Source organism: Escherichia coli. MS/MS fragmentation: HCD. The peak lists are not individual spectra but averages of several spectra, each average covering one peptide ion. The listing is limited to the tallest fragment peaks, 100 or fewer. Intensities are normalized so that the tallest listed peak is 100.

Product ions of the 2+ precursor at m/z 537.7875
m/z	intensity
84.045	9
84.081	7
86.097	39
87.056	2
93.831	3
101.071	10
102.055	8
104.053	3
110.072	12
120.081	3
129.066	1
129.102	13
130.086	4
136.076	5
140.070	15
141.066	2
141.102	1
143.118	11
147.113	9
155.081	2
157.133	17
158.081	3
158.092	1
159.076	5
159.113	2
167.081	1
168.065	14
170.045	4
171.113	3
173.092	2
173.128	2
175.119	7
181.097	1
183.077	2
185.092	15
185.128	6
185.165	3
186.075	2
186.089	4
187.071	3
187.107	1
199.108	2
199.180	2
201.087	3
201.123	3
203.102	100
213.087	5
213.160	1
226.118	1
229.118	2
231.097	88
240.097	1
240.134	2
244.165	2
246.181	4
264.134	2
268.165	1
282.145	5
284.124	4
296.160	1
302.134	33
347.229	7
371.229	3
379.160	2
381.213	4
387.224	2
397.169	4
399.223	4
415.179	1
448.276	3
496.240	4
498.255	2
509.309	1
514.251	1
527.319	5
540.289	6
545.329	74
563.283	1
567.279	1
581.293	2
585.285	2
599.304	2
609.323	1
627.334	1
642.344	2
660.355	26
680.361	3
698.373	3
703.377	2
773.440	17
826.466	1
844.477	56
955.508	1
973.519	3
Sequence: TEAIDPTTVK
Certainty: 99%
Modified residues: none
Calculated monoisotopic mass: 1073.5605 Da
Explained intensity: 74%
Bond coverage: 9 of 9
Protein match: Glutathione-binding protein GsiB (gsiB, P75797)
Residues: 135-144
Taxon: Escherichia coli
Stretches of unproven order: none
Fragment matches: 147.113 is y1; 246.181 is y2; 347.229 is y3; 448.276 is y4; 545.329 is y5; 660.355 is y6; 773.440 is y7; 387.224 is y7++; 844.477 is y8; 973.519 is y9; 231.097 is b2; 302.134 is b3; 129.102 is y1-H2O; 130.086 is y1-NH3; 527.319 is y5-H2O; 642.344 is y6-H2O; 826.466 is y8-H2O; 955.508 is y9-H2O; 213.087 is b2-H2O; 284.124 is b3-H2O; 203.102 is a2; 157.133 is internal AI-CO; 171.113 is internal PT-CO; 173.092 is internal EA-CO; 173.128 is internal TV-CO; 181.097 is internal PT-H2O; 183.077 is internal EA-H2O; 185.128 is internal AI; 199.108 is internal PT; 201.087 is internal EA; 201.123 is internal TV; 229.118 is internal ID; 399.223 is internal PTTV; 415.179 is internal DPTT; 84.045 is E-H2O immonium; 84.081 is K-NH3 immonium; 86.097 is L/I immonium; 102.055 is E immonium